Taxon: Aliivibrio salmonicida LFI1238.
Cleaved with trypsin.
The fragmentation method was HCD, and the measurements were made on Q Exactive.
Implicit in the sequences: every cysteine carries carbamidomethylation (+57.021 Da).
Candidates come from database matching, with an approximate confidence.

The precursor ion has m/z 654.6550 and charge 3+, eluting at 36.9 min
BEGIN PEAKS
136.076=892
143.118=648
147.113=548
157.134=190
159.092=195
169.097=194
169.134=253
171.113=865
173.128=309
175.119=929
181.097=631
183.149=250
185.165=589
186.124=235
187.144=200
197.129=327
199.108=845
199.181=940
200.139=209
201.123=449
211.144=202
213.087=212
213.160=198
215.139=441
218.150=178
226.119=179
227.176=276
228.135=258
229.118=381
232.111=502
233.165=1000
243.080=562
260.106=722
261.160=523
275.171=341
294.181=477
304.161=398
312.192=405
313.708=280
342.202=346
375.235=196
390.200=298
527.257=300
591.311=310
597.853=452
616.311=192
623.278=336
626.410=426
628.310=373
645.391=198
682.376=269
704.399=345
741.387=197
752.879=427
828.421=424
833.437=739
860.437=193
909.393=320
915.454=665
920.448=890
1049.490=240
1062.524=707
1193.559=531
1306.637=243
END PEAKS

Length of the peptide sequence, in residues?
Residues: 18.

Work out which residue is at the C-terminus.
That is lysine (K).

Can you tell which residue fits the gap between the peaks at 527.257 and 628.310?
It works out to 101.053, which fits threonine (T) (residue mass 101.048).

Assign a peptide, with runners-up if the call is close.
1) VCPTPTLMFSSLTHDGAK, near certain

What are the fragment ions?
147.113 [y(1)], 200.139 [y(2)-18], 201.123 [y(2)-17], 218.150 [y(2)], 232.111 [a(2)], 260.106 [b(2)], 275.171 [y(3)], 294.181 [internal-PTL-18], 312.192 [internal-PTL], 390.200 [y(4)], 527.257 [y(5)], 628.310 [y(6)], 741.387 [y(7)], 752.879 [y(14)^2], 828.421 [y(8)], 915.454 [y(9)], 1062.524 [y(10)], 1193.559 [y(11)], 1306.637 [y(12)]

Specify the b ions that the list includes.
b2.